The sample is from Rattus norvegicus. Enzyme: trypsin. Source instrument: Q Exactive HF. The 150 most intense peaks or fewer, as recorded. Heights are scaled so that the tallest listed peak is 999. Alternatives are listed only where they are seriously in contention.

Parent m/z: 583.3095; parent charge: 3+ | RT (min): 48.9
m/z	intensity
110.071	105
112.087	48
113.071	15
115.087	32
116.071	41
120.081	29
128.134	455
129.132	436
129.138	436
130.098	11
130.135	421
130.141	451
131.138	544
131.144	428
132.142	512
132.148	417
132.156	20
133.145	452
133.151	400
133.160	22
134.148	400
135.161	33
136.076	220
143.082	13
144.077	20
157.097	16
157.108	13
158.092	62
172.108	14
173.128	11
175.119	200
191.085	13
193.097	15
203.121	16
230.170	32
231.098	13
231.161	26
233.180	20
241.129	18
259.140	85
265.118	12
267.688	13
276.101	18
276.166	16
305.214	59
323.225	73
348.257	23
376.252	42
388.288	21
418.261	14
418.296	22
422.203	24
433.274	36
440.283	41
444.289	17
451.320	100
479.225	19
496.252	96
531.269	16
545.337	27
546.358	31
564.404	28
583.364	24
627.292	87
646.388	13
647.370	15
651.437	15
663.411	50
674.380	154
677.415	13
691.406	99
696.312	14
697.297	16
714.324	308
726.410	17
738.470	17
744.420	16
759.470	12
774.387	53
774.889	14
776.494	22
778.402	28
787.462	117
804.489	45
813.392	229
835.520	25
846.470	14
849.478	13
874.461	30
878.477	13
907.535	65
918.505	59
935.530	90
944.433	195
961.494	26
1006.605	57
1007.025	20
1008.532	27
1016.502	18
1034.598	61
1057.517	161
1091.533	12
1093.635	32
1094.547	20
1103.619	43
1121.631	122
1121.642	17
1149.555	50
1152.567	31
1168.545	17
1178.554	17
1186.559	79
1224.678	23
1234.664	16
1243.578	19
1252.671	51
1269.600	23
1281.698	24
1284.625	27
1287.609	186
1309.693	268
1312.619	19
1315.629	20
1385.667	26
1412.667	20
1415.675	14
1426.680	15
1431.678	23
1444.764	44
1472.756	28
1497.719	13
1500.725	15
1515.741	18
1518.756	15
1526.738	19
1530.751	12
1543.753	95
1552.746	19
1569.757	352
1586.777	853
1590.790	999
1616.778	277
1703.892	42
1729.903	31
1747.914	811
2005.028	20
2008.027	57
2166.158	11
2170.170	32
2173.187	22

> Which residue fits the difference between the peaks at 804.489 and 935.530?
That is a gap of 131.041, so it matches methionine (M) (residue mass 131.040).

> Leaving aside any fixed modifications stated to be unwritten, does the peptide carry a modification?
Yes, it bears a TMTpro tag on the N-terminus.

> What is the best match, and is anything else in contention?
[TMTpro]-RTELMVSMGYTR [almost certain, 99%]

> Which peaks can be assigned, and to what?
112.09 is Imm-R-NH3, 128.13 is reporter ion, 129.13 is reporter ion, 129.14 is reporter ion, 130.14 is reporter ion, 130.14 is reporter ion, 131.14 is reporter ion, 131.14 is reporter ion, 132.14 is reporter ion, 132.15 is reporter ion, 133.15 is reporter ion, 133.15 is reporter ion, 134.15 is reporter ion, 135.16 is reporter ion, 136.08 is Imm-Y, 157.11 is y1-H2O, 158.09 is y1-NH3, 175.12 is y1, 231.16 is b1^2, 259.14 is y2-NH3, 276.10 is internal SMG, 276.17 is y2, 305.21 is intact tag, 422.20 is y3-NH3, 479.23 is y4-NH3, 496.25 is y4, 545.34 is b2-NH3, 627.29 is y5, 663.41 is a3, 674.38 is b3-NH3, 691.41 is b3, 696.31 is y6-H2O, 697.30 is y6-NH3, 714.32 is y6, 776.49 is a4, 778.40 is b11-H2O^2, 787.46 is b4-NH3, 804.49 is b4, 813.39 is y7, 874.46 is precursor^2, 907.54 is a5, 918.51 is b5-NH3, 935.53 is b5, 944.43 is y8, 1006.61 is a6, 1034.60 is b6, 1057.52 is y9, 1093.64 is a7, 1103.62 is b7-H2O, 1121.63 is b7, 1168.55 is y10-H2O, 1186.56 is y10, 1224.68 is a8, 1234.66 is b8-H2O, 1252.67 is b8, 1269.60 is y11-H2O, 1281.70 is a9, 1287.61 is y11, 1309.69 is b9, 1444.76 is a10, 1472.76 is b10, 1747.91 is precursor

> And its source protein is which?
Serine/threonine-protein kinase MARK2 (Mark2, O08679), residues 328 to 339.